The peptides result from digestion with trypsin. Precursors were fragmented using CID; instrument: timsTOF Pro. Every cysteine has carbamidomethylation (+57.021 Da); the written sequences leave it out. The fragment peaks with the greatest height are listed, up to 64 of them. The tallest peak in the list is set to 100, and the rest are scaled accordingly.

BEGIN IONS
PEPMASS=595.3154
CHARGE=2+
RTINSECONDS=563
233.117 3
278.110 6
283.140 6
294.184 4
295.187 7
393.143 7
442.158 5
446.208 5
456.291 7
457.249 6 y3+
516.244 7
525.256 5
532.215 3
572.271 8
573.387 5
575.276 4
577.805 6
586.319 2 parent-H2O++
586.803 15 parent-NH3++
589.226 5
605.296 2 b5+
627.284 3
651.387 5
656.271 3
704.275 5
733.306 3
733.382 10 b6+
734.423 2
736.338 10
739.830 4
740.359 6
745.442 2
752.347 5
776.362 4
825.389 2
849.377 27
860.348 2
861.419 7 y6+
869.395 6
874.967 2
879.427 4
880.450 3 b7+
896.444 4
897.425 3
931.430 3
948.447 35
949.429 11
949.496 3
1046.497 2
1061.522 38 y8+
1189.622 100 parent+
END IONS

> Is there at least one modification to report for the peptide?
Yes. Modification list: oxidation on M4.

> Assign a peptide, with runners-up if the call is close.
KVTM[+15.9949]EKFYK 98%

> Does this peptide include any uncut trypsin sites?
The peptide has 2, after K1 and K6.